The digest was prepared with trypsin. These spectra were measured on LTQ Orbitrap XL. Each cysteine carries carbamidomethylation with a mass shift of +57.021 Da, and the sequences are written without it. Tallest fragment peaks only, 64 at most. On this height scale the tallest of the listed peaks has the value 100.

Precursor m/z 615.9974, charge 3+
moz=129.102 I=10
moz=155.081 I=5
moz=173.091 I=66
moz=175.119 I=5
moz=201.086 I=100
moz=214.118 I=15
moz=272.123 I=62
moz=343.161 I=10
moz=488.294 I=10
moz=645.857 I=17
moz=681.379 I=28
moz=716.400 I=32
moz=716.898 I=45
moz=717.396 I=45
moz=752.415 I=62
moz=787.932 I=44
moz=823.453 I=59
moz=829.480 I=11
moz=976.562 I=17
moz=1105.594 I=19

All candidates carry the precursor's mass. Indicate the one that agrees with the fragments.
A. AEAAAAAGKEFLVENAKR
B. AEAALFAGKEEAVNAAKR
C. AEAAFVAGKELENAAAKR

Choose A, AEAAAAAGKEFLVENAKR.

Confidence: near certain
Peak identities:
a2: 173.091
y1: 175.119
b2: 201.086
int. AAA: 214.118
b3: 272.123
b4: 343.161
y4: 488.294
y11 2+: 645.857
y12 2+: 681.379
y6: 716.400
y13 2+: 716.898
y13 2+ iso1: 717.396
y14 2+: 752.415
y15 2+: 787.932
y16 2+: 823.453
y7: 829.480
y8: 976.562
y9: 1105.594